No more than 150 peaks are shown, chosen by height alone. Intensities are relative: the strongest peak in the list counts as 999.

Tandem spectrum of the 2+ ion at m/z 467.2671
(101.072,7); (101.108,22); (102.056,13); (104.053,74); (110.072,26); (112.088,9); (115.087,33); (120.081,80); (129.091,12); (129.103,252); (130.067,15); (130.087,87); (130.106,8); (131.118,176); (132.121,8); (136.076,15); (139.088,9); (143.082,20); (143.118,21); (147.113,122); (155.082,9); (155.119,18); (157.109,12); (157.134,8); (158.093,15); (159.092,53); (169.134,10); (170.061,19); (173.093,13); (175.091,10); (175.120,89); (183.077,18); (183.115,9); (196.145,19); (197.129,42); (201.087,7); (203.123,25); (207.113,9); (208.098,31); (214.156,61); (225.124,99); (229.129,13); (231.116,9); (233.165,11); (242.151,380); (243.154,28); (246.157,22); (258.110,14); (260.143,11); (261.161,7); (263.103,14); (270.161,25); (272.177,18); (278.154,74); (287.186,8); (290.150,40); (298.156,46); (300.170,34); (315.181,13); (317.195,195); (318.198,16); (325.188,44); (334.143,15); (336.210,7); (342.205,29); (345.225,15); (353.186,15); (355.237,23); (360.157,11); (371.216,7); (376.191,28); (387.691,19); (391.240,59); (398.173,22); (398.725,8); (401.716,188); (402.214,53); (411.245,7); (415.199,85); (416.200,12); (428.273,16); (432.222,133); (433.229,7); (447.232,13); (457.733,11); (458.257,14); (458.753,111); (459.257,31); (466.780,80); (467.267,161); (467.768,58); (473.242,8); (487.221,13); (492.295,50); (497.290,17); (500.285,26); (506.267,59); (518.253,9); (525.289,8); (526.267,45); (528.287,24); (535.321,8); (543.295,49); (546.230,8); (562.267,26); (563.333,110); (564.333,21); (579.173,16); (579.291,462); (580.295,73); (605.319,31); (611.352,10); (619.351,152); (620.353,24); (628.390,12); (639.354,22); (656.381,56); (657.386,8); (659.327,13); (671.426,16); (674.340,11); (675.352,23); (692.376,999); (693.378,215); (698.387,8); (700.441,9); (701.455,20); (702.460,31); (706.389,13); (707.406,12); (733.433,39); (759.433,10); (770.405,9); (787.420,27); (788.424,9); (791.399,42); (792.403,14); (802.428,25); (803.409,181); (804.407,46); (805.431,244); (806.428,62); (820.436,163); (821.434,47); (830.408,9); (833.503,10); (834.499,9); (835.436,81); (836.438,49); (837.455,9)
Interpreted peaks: {"147.113": "y1", "278.154": "y2", "391.240": "y3", "506.267": "y4", "619.351": "y5", "805.431": "y6", "315.181": "b2", "428.273": "b3", "543.295": "b4", "656.381": "b5", "787.420": "b6", "129.103": "y1-H2O", "130.087": "y1-NH3", "260.143": "y2-H2O", "298.156": "b2-NH3", "411.245": "b3-NH3", "525.289": "b4-H2O", "526.267": "b4-NH3", "639.354": "b5-NH3", "101.108": "a1", "287.186": "a2", "458.257": "precursor-H2O++", "458.753": "precursor-NH3++", "467.267": "precursor++", "342.205": "int. IDI", "360.157": "int. DIM", "415.199": "int. WID", "473.242": "int. IDIM", "528.287": "int. WIDI", "104.053": "Imm-M", "159.092": "Imm-W", "130.106": "y1-H2O M+1", "416.200": "int. WID M+1", "459.257": "precursor-NH3++ M+1", "467.768": "precursor++ M+1", "620.353": "y5 M+1", "657.386": "b5 M+1", "788.424": "b6 M+1", "806.428": "y6 M+1"}
Best candidate: KWIDIMK, 95%
Modifications: none | Precursor error: +4.6 ppm | Matched intensity: 28% | Bonds covered: 6 of 6 | Taxon: Methanococcus maripaludis | Neutral mass: 932.520 Da | Residues the ladder does not order: none
Probably co-isolated: IQIFDAAR, 2+, precursor 467.26. Ions: y1 175.120, b2 242.151, y2 246.157, y3 317.195, b3 355.237, y4 432.222, y5 579.291, y6 692.376, y7 820.436

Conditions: Organisms in this study: Nitratidesulfovibrio vulgaris str. Hildenborough and Methanococcus maripaludis S2. Protein cleavage by trypsin. Instrument: Orbitrap Exploris 480 (fragmentation by HCD).